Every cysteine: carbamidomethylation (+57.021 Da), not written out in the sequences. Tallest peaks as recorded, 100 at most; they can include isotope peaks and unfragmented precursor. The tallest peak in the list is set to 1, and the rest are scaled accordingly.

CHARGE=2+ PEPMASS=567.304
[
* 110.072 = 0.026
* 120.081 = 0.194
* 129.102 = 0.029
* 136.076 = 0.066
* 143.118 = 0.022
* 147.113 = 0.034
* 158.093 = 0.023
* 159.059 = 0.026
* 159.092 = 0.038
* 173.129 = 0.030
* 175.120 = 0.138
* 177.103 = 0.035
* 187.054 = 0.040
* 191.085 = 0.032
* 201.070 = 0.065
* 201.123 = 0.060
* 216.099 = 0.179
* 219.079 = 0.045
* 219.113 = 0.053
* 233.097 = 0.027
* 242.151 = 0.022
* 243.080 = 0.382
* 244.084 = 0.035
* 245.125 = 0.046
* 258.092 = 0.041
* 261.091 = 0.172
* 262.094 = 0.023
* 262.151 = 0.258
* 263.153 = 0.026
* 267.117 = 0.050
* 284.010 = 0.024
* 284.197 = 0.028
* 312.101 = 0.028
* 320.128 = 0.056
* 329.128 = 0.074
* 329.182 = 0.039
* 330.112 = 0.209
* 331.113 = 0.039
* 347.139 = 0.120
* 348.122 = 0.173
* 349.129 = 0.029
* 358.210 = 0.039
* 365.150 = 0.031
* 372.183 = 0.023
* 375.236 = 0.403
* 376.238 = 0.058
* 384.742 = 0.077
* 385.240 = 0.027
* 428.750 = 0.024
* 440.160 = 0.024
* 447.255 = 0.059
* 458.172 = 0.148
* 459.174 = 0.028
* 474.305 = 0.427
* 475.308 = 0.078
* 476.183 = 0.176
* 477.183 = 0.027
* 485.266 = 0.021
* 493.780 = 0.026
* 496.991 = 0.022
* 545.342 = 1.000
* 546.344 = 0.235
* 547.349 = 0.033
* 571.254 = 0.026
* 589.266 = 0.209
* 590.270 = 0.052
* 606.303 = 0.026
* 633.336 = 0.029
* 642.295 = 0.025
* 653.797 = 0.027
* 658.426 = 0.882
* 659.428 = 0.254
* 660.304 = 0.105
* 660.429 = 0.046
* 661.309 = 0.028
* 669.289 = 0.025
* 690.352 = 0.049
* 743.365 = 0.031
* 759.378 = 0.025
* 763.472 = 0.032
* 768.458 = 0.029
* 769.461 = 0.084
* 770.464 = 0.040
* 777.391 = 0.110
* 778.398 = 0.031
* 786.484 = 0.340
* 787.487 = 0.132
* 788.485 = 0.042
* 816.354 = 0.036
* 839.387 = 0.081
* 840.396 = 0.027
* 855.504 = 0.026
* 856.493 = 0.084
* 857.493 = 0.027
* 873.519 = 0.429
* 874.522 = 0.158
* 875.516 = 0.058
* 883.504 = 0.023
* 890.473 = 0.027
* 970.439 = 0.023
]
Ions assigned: 175.120 y1; 262.151 y2; 375.236 y3; 474.305 y4; 545.342 y5; 658.426 y6; 786.484 y7; 873.519 y8; 261.091 b2; 348.122 b3; 476.183 b4; 589.266 b5; 660.304 b6; 759.378 b7; 158.093 y1-NH3; 245.125 y2-NH3; 358.210 y3-NH3; 769.461 y7-NH3; 384.742 y7-H2O^2+; 855.504 y8-H2O; 856.493 y8-NH3; 428.750 y8-NH3^2+; 493.780 y9-H2O^2+; 243.080 b2-H2O; 330.112 b3-H2O; 458.172 b4-H2O; 571.254 b5-H2O; 642.295 b6-H2O; 233.097 a2; 320.128 a3; 173.129 int LS-CO; 191.085 int MS-CO; 201.070 int MS-H2O; 201.123 int LS; 216.099 int SQ; 219.079 int MS; 242.151 int QL; 284.197 int LAV; 329.128 int MSQ-H2O; 329.182 int SQL; 347.139 int MSQ; 244.084 b2-H2O M+1; 262.094 b2 M+1; 263.153 y2 M+1; 331.113 b3-H2O M+1; 376.238 y3 M+1; 385.240 y7-H2O^2+ M+1; 459.174 b4-H2O M+1; 475.308 y4 M+1; 477.183 b4 M+1; 546.344 y5 M+1; 547.349 y5 M+2; 590.270 b5 M+1; 659.428 y6 M+1; 660.429 y6 M+2; 661.309 b6 M+1; 770.464 y7-NH3 M+1; 787.487 y7 M+1; 788.485 y7 M+2; 857.493 y8-NH3 M+1; 874.522 y8 M+1
Top hit: (+42.01)-SMSQLAVLSR
Certainty: very high, 99%
Alternative assignments: none found
Modified residues: acetylation on the N-terminus
Calculated mass: 1132.5910 Da
Share of listed intensity explained: 84%
Precursor neutral mass: 1132.593 Da
Order not shown by the fragments: S1-M2

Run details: The analysed material came from Homo sapiens. Digest: trypsin. Acquired with HCD fragmentation.